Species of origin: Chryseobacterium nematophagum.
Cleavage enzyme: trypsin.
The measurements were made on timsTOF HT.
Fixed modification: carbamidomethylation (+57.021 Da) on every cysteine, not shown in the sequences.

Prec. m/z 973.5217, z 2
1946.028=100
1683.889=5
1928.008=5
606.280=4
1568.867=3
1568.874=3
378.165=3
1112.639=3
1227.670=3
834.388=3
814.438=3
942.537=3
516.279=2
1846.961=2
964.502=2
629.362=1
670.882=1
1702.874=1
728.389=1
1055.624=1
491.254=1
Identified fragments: 1946.028 = precursor | 1683.889 = y16 | 606.280 = b5 | 1568.867 = y15 | 378.165 = b3 | 1112.639 = y11 | 1227.670 = y12 | 834.388 = b7 | 814.438 = y8 | 942.537 = y9 | 516.279 = y5 | 1846.961 = y17 | 964.502 = precursor-H2O^2 | 629.362 = y6 | 670.882 = y13^2 | 1702.874 = b16 | 728.389 = y14^2 | 1055.624 = y10 | 491.254 = b4
Proposed sequence: VYN[+0.9840]LDIN[+0.9840]GLKNALSNAPK 99%
Molecular formula: C86H140N22O29
Monoisotopic mass: 1945.0157 Da
Bonds covered: 13 of 17
Measured neutral mass: 1945.029 Da
Stretches of unproven order: N11-A12, S14-A16, P17-K18